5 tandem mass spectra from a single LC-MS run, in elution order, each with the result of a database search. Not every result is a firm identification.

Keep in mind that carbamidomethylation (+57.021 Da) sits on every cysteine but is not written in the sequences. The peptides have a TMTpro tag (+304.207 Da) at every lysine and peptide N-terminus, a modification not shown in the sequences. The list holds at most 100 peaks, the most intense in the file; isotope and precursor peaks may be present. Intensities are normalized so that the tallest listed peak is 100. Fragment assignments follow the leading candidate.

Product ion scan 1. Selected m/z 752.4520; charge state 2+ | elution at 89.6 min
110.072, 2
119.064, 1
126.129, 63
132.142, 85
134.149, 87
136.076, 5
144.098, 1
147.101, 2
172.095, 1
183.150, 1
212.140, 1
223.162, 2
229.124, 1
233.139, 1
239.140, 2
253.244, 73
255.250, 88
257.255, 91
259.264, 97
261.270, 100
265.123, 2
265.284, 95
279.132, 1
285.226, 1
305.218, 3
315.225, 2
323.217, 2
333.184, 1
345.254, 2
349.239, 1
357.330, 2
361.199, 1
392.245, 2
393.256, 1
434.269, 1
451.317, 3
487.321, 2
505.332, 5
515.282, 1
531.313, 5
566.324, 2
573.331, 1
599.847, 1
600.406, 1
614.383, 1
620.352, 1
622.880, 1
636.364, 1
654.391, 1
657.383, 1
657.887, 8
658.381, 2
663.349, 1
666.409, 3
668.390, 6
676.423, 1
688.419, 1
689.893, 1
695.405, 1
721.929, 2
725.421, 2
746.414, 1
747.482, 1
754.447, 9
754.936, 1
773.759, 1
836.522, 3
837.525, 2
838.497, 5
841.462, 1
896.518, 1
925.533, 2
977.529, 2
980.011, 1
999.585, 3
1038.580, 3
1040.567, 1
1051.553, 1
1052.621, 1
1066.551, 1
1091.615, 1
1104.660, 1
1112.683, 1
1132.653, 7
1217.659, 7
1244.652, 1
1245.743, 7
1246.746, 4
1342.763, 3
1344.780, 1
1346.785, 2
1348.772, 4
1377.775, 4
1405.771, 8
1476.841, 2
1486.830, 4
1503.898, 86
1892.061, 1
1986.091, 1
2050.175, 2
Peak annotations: 451.32 (y1) | 666.41 (y3) | 836.52 (y5) | 999.59 (y6) | 1112.68 (y7) | 392.25 (b1) | 505.33 (b2) | 668.39 (b3) | 725.42 (b4) | 838.50 (b5) | 925.53 (b6) | 487.32 (b2-H2O) | 1503.90 (precursor) | 136.08 (immonium Y) | 126.13 (tag reporter) | 132.14 (tag reporter) | 134.15 (tag reporter) | 837.53 (y5 M+1)
ID: SLYGISQK
Conf.: 85%

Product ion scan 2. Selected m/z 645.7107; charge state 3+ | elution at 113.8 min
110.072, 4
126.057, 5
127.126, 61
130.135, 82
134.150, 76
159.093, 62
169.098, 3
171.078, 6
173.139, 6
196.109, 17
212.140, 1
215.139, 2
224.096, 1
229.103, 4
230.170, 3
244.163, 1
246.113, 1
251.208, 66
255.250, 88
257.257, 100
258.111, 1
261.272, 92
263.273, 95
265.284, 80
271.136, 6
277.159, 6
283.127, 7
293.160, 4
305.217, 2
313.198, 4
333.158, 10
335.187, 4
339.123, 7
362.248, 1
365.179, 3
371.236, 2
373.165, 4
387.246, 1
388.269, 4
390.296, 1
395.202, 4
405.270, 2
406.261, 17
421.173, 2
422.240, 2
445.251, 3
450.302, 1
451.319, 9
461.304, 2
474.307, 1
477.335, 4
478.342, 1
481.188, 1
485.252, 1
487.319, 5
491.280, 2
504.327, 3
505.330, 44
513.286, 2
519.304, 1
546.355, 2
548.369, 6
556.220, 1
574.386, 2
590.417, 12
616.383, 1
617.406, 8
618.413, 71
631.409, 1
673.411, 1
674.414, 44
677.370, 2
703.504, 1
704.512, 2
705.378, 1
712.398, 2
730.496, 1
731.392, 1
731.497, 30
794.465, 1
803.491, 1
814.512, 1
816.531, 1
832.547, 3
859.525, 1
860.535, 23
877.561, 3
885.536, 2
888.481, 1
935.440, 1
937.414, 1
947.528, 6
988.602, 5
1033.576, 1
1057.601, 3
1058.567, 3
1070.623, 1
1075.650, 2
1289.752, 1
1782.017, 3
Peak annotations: 451.32 (y1) | 548.37 (y2) | 674.41 (y4) | 947.53 (y6) | 406.26 (b1) | 505.33 (b2) | 618.41 (b3) | 731.50 (b4) | 860.54 (b5) | 988.60 (b6) | 422.24 (y5-NH3²⁺) | 1058.57 (y7-NH3) | 487.32 (b2-H2O) | 477.34 (a2) | 590.42 (a3) | 703.50 (a4) | 832.55 (a5) | 159.09 (immonium W) | 127.13 (tag reporter) | 130.14 (tag reporter) | 134.15 (tag reporter) | 478.34 (a2 M+1)
ID: TVIIEQSWGS[Dehydrated]PK
Conf.: 85%

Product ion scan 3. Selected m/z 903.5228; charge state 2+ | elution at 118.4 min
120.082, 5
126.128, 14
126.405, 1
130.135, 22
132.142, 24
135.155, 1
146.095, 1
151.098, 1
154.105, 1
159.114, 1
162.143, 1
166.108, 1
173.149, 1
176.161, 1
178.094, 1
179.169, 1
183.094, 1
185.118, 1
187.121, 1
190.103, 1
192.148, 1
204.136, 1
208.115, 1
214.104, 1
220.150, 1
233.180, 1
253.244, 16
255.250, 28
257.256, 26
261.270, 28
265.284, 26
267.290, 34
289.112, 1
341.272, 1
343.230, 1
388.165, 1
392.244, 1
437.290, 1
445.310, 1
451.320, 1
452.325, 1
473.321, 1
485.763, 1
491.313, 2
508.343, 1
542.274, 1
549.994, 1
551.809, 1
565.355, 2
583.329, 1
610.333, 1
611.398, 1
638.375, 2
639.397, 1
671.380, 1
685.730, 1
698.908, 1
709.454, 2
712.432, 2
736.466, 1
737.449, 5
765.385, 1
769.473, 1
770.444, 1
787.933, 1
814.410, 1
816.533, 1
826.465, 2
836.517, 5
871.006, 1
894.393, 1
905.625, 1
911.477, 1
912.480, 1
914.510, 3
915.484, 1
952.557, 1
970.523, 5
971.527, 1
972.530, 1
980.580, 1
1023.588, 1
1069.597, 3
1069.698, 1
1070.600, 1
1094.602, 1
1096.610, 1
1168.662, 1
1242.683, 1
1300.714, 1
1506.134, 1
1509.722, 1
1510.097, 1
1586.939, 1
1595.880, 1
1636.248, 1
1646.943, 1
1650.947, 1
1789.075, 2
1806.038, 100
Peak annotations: 451.32 (y1) | 508.34 (y2) | 565.36 (y3) | 712.43 (y4) | 826.47 (y6) | 970.52 (y8) | 485.76 (y8²⁺) | 1069.60 (y9) | 1168.66 (y10) | 392.24 (b1) | 491.31 (b2) | 638.38 (b3) | 737.45 (b4) | 836.52 (b5) | 980.58 (b7) | 1094.60 (b9) | 698.91 (y12-H2O²⁺) | 709.45 (a4) | 1806.04 (precursor) | 120.08 (immonium F) | 126.13 (tag reporter) | 130.14 (tag reporter) | 132.14 (tag reporter) | 135.16 (tag reporter) | 452.33 (y1 M+1) | 971.53 (y8 M+1) | 972.53 (y8 M+2) | 1070.60 (y9 M+1)
ID: SVFVVGSGGFGGK
Conf.: 90%

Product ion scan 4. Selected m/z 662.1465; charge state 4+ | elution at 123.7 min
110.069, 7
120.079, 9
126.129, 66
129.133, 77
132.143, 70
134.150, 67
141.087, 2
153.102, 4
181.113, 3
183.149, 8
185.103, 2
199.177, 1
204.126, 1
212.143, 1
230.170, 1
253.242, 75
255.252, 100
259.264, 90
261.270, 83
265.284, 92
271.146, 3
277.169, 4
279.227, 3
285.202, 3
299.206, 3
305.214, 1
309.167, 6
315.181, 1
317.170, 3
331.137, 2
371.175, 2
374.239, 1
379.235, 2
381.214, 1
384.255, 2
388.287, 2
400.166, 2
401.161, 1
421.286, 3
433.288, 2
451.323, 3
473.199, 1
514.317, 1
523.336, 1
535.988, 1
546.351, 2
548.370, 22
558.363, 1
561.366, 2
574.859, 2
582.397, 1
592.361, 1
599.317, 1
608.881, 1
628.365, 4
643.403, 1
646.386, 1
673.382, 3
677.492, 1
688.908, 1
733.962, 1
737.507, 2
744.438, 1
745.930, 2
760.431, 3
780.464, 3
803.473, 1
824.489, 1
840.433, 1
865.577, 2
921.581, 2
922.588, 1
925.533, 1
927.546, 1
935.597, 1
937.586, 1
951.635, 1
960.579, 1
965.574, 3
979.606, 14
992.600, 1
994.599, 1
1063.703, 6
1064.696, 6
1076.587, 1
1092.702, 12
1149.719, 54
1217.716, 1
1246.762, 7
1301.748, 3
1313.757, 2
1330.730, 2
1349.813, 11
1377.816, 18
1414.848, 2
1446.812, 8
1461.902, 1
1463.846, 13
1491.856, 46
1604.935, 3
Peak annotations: -
ID: no reliable match

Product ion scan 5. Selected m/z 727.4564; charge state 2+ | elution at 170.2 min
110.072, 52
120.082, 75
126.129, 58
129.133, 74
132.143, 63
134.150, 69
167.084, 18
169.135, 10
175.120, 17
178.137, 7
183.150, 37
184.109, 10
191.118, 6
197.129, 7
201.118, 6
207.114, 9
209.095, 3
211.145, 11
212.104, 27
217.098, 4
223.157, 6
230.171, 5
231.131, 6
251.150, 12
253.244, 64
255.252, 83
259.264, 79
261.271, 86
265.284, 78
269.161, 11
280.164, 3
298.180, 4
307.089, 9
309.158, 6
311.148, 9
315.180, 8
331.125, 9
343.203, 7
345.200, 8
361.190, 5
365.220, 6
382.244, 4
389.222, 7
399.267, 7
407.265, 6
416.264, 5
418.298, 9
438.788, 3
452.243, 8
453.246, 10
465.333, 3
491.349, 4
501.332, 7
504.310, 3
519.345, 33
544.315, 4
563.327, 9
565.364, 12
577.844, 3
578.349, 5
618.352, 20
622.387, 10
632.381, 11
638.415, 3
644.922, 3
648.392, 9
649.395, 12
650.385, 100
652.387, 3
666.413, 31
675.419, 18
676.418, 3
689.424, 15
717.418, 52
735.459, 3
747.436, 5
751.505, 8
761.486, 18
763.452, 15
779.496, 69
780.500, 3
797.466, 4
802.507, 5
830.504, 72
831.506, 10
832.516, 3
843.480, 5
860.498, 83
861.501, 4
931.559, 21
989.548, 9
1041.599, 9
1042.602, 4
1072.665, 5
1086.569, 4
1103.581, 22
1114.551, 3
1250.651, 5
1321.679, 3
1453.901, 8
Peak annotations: 269.16 (y2) | 382.24 (y3) | 675.42 (y6) | 565.36 (b2) | 666.41 (b3) | 779.50 (b4) | 1072.67 (b7) | 251.15 (y2-H2O) | 761.49 (b4-H2O) | 638.42 (a3) | 751.51 (a4) | 1453.90 (precursor) | 110.07 (immonium H) | 120.08 (immonium F) | 126.13 (tag reporter) | 129.13 (tag reporter) | 132.14 (tag reporter) | 134.15 (tag reporter) | 676.42 (y6 M+1) | 780.50 (b4 M+1)
ID: FLTLPPVLHL
Conf.: 45%

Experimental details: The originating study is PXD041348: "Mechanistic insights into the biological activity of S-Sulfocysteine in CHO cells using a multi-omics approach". Sample organism: Cricetulus griseus. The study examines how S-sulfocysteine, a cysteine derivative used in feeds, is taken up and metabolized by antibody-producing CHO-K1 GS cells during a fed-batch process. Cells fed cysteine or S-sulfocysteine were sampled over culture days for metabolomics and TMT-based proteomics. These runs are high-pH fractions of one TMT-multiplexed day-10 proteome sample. Conditions of this sample: run type: fraction series; strain: CHO-K1 GS; material: cells; extract: tryptic peptides, high pH reversed-phase fraction; fraction: fraction 4. Cleavage enzyme: trypsin. What were the spectra measured on? timsTOF Pro.